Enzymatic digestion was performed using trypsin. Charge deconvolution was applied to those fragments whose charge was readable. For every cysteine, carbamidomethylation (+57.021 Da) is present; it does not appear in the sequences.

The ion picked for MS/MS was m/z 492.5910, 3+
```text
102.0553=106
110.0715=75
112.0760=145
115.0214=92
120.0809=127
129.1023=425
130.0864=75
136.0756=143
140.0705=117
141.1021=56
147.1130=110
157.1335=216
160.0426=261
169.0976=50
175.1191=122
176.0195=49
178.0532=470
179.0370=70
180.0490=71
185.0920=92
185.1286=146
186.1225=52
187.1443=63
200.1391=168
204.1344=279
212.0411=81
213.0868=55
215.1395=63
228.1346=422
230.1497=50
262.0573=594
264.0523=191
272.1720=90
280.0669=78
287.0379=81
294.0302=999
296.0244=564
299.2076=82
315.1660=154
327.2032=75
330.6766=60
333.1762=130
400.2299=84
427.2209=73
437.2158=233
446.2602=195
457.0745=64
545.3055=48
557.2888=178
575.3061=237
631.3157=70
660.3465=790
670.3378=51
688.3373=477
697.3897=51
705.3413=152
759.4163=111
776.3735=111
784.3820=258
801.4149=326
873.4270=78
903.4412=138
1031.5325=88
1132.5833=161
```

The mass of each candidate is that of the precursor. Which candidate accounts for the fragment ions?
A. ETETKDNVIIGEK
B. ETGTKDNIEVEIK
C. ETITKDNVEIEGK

Best fit: C

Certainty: very high, 99%
Interpreted peaks: 147.1130 (y1) | 204.1344 (y2) | 333.1762 (y3) | 446.2602 (y4) | 575.3061 (y5) | 903.4412 (y8) | 1031.5325 (y9) | 1132.5833 (y10) | 129.1023 (y1-H2O) | 130.0864 (y1-NH3) | 186.1225 (y2-H2O) | 315.1660 (y3-H2O) | 557.2888 (y5-H2O) | 213.0868 (b2-H2O) | 427.2209 (b4-H2O) | 670.3378 (b6-H2O) | 784.3820 (b7-H2O) | 102.0553 (a1)